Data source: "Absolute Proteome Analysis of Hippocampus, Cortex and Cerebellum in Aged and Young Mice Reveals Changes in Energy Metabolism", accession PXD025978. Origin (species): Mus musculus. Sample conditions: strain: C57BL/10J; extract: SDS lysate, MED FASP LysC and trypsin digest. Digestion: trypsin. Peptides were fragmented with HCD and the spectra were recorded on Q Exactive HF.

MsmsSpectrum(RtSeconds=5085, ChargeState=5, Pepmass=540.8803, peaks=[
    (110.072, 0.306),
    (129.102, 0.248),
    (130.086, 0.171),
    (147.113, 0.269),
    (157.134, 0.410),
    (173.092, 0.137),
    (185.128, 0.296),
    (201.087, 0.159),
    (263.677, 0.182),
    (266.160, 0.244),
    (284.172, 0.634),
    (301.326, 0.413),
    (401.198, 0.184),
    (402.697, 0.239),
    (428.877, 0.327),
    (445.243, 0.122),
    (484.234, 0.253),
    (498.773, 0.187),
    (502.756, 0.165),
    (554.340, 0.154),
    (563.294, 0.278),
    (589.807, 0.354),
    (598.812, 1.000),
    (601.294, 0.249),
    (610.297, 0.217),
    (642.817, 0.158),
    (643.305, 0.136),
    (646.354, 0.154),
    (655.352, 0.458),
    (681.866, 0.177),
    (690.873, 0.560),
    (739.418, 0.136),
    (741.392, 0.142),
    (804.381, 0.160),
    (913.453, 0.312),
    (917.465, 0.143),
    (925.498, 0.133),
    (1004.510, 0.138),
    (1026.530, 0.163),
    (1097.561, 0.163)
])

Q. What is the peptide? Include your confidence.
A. VQRAVCM(ox)LSNTTAIAEAWARLDHK (confidence 99%)

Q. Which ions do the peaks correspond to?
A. y1 = 147.113, y2 = 284.172, y6 = 739.418, y7 = 925.498, y8^2 = 498.773, y9^2 = 563.294, y10^2 = 598.812, y11^2 = 655.352, y12^2 = 690.873, y13^2 = 741.392, b5 = 554.340, b7 = 804.381, b7^2 = 402.697, b8 = 917.465, b9 = 1004.510, b9^2 = 502.756, b11^2 = 610.297, y1-18 = 129.102, y1-17 = 130.086, y2-18 = 266.160, y10-18^2 = 589.807, y11-18^2 = 646.354, y12-18^2 = 681.866, b11-18^2 = 601.294, internal AI-28 = 157.134, internal TA = 173.092, internal AI = 185.128, internal AE = 201.087, imm. H = 110.072

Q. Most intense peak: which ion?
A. m/z 598.812 is due to y10^2, that is, the last 10 residues (AEAWARLDHK), charge 2+.

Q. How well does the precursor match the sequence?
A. Theoretical m/z 540.8800; mass error +0.6 ppm.

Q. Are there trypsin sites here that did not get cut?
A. 2 missed, following R3 and R20.

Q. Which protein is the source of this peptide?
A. Tubulin alpha-1A chain (Tuba1a, P68369), residues 371 to 394 (other genes whose proteins hold it: 6).